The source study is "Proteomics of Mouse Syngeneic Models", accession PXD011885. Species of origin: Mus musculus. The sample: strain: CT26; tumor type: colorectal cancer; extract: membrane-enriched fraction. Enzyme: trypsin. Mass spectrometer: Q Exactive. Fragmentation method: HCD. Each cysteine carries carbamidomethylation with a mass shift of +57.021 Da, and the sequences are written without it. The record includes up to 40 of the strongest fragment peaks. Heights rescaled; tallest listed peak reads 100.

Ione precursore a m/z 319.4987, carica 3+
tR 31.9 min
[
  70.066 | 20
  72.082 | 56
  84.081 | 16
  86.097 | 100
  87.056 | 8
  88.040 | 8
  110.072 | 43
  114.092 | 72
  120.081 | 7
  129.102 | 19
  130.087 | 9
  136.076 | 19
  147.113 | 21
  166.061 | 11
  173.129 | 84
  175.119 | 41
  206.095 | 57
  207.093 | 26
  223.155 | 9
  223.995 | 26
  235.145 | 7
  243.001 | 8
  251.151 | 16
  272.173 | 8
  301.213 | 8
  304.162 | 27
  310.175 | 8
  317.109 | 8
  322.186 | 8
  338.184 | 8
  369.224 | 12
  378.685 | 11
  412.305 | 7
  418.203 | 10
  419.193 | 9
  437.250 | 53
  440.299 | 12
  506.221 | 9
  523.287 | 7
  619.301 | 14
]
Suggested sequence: SIHLSDER - 99%
Modifications: none
Elemental formula: C39H65N13O15
Calculated mass: 955.4723 Da
Precursor error: +2.0 ppm
Share of listed intensity explained: 39%
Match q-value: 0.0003
Organism: Mus musculus
Peak identities:
86.097  imm. L/I
173.129  a2
110.072  imm. H
175.119  y1
304.162  y2
619.301  y5
378.685  y6^2
506.221  y4
419.193  y3
88.040  imm. D
338.184  b3